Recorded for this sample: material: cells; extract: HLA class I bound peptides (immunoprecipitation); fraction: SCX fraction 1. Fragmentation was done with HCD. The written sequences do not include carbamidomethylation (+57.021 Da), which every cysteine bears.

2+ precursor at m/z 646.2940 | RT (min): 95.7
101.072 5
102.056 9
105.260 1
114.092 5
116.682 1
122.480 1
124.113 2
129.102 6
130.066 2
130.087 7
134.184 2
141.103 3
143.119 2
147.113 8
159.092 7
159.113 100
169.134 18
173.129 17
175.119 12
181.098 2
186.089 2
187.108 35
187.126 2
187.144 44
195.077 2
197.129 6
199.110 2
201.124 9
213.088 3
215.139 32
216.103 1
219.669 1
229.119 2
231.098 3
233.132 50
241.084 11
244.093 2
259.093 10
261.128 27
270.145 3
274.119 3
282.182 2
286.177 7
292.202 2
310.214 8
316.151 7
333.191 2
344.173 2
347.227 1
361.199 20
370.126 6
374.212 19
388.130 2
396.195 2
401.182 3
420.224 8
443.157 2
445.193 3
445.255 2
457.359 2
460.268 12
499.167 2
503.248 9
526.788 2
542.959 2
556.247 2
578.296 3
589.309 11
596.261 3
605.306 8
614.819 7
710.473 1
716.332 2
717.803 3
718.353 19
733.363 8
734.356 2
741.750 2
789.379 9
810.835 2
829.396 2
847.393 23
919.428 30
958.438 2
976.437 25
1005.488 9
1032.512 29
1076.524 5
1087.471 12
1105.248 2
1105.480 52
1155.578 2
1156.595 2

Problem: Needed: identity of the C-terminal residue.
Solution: Residue: arginine (R).

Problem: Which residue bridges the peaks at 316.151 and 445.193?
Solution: A residue mass of 129.043, that of glutamate (E), matches the observed gap of 129.042.

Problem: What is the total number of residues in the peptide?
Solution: Number of residues: 10.

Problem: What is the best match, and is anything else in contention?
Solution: SVEEEEQ[Deamidated]VWR
Match confidence: 0.99
Close rivals: -

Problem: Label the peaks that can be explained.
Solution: 175.119 is y1 +R, 361.199 is y2 +W, 460.268 is y3 +V, 589.309 is y4 +Q[Deamidated], 718.353 is y5 +E, 847.393 is y6 +E, 976.437 is y7 +E, 1105.480 is y8 +E, 187.108 is b2 +SV, 316.151 is b3 +E, 445.193 is b4 +E, 344.173 is y2-NH3, 1087.471 is y8-H2O, 159.113 is a2, 102.056 is imm(E), 159.092 is imm(W)

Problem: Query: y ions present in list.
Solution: y1, y2, y3, y4, y5, y6, y7 and y8.

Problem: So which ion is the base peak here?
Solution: The peak at m/z 159.113 is the ion a2, which here means the first 2 residues (SV), charge 1+, minus CO.

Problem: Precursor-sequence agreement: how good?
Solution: The calculated m/z is 646.2937, so the error is +0.5 ppm.